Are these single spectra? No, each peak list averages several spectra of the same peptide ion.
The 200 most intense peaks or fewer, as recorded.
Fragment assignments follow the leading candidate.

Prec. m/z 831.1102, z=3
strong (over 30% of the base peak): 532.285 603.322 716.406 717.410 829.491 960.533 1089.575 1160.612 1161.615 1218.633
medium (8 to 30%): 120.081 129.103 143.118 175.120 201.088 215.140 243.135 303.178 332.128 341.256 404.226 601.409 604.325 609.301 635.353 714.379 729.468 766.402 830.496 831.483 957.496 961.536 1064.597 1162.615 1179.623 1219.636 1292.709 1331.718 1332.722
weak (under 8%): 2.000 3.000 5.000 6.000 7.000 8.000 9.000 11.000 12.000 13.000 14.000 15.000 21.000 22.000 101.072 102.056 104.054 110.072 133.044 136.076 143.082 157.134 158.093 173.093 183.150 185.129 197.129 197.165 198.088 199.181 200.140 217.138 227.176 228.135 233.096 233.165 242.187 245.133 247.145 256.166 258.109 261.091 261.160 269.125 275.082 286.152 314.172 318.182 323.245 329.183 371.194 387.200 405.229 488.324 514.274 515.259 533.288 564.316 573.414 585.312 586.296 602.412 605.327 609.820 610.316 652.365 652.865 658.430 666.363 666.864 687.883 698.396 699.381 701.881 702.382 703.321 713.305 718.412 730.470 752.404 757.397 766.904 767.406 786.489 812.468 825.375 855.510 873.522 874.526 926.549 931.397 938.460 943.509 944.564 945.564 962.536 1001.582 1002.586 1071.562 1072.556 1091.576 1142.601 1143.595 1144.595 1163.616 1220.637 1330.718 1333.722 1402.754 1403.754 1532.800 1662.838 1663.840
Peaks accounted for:
175.120 → y1 +R
303.178 → y2 +Q
404.226 → y3 +T
532.285 → y4 +Q
603.322 → y5 +A
716.406 → y6 +I
829.491 → y7 +I
960.533 → y8 +M
1089.575 → y9 +E
1160.612 → y10 +A
1330.718 → y12 +GI
242.187 → b2 +KI
341.256 → b3 +V
488.324 → b4 +F
601.409 → b5 +L
658.430 → b6 +G
729.468 → b7 +A
786.489 → b8 +G
873.522 → b9 +S
944.564 → b10 +A
1001.582 → b11 +G
1218.633 → b13 +C[Carbamidomethyl]G
609.820 → b13++
1331.718 → b14 +I
666.363 → b14++
1402.754 → b15 +A
701.881 → b15++
766.402 → b16++ +E
1662.838 → b17 +M
158.093 → y1-NH3
286.152 → y2-NH3
387.200 → y3-NH3
514.274 → y4-H2O
515.259 → y4-NH3
585.312 → y5-H2O
586.296 → y5-NH3
698.396 → y6-H2O
699.381 → y6-NH3
812.468 → y7-NH3
943.509 → y8-NH3
1071.562 → y9-H2O
1142.601 → y10-H2O
323.245 → b3-H2O
855.510 → b9-H2O
926.549 → b10-H2O
1143.595 → b12-H2O
757.397 → b16-H2O++
573.414 → a5
157.134 → int(IA-CO)
173.093 → int(AE-CO)
185.129 → int(IA)
199.181 → int(II-CO)
201.088 → int(AE)
217.138 → int(MI-CO)
227.176 → int(II)
233.096 → int(EM-CO)
233.165 → int(FL-CO)
245.133 → int(MI)
247.145 → int(VF)
261.091 → int(EM)
261.160 → int(FL)
275.082 → int(GC[Carbamidomethyl]G)
314.172 → int(IAE)
318.182 → int(FLG)
332.128 → int(AEM)
371.194 → int(GIAE)
101.072 → immonium Q
102.056 → immonium E
104.054 → immonium M
120.081 → immonium F
133.044 → immonium C(cam)
405.229 → y3 M+1
533.288 → y4 M+1
602.412 → b5 M+1
604.325 → y5 M+1
605.327 → y5 M+2
610.316 → b13++ M+1
666.864 → b14++ M+1
702.382 → b15++ M+1
717.410 → y6 M+1
718.412 → y6 M+2
730.470 → b7 M+1
766.904 → b16++ M+1
767.406 → b16++ M+2
830.496 → y7 M+1
874.526 → b9 M+1
945.564 → b10 M+1
961.536 → y8 M+1
962.536 → y8 M+2
1002.586 → b11 M+1
1072.556 → y9-H2O M+1
1144.595 → b12-H2O M+1
1161.615 → y10 M+1
1162.615 → y10 M+2
1163.616 → y10 M+3
1219.636 → b13 M+1
1220.637 → b13 M+2
1332.722 → b14 M+1
1333.722 → b14 M+2
1403.754 → b15 M+1
1663.840 → b17 M+1
Best candidate: KIVFLGAGSAGC[Carbamidomethyl]GIAEMIIAQTQR - high
Modified residues: carbamidomethylation on C12; Elemental formula: C108H183N31O32S2; Calculated monoisotopic mass: 2490.3087 Da; Backbone bonds with an ion: 22 of 23; Order taken from the database: K1-I2

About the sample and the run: Species of origin: Escherichia coli. The technique used to fragment the peptides was HCD.